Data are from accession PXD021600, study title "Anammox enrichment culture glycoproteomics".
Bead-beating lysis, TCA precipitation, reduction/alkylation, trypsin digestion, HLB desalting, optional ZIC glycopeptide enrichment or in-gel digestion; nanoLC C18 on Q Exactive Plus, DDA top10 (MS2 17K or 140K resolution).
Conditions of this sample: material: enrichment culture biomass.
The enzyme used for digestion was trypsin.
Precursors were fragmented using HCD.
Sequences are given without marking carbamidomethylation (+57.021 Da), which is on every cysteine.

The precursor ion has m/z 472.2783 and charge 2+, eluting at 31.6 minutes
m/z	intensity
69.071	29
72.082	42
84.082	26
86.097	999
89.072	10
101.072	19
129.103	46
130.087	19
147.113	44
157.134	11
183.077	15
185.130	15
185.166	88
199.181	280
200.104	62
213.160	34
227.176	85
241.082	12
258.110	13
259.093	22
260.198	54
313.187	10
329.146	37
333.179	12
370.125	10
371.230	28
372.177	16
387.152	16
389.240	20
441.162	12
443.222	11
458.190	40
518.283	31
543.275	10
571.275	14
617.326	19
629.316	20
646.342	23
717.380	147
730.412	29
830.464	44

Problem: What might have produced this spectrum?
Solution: ILAQEELK (0.99)

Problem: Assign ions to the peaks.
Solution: 147.11 (y1) | 260.20 (y2) | 389.24 (y3) | 518.28 (y4) | 646.34 (y5) | 717.38 (y6) | 830.46 (y7) | 227.18 (b2) | 129.10 (y1-H2O) | 130.09 (y1-NH3) | 371.23 (y3-H2O) | 629.32 (y5-NH3) | 199.18 (a2) | 157.13 (internal LA-CO) | 185.13 (internal LA) | 200.10 (internal AQ) | 241.08 (internal EE-H2O) | 258.11 (internal QE) | 259.09 (internal EE) | 313.19 (internal LAQ) | 329.15 (internal AQE) | 372.18 (internal EEL) | 387.15 (internal QEE) | 458.19 (internal AQEE) | 84.08 (Imm-K-NH3) | 86.10 (Imm-L/I) | 101.07 (Imm-Q)

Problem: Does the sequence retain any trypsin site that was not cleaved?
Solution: Zero.

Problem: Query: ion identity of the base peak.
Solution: The m/z 86.097 peak is Imm-L/I, meaning the immonium ion of leucine or isoleucine.

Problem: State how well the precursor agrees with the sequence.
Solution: The mass error is +3.7 ppm, as the calculated m/z is 472.2766.